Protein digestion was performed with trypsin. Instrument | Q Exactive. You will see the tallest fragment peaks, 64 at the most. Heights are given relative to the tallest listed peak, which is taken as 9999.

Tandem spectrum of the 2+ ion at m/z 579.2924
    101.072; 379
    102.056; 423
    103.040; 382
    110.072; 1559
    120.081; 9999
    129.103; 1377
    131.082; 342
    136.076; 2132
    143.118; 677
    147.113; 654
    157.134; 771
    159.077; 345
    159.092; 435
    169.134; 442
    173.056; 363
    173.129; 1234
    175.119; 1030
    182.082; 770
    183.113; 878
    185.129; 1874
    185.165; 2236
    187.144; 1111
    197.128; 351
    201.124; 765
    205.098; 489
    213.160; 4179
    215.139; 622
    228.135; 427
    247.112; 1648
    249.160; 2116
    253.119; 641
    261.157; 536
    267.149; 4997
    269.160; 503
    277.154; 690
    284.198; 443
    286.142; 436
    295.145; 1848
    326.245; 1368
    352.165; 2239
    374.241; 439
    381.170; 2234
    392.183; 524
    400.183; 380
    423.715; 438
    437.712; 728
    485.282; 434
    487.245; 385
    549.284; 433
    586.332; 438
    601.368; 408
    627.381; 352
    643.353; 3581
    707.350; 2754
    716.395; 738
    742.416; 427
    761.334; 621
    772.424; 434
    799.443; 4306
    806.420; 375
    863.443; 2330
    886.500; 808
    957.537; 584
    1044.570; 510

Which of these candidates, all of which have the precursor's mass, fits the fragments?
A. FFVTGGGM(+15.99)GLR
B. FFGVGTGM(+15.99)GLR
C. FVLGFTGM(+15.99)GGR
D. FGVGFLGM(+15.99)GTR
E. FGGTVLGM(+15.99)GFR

Answer: B

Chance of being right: 0.99
Annotated peaks: 120.081 imm. F; 175.119 y1; 267.149 a2; 295.145 b2; 352.165 b3; 423.715 y9-NH3^2; 485.282 y5-CH4SO; 549.284 y5; 586.332 y6-CH4SO; 643.353 y7-CH4SO; 707.350 y7; 799.443 y9-CH4SO; 806.420 y8; 863.443 y9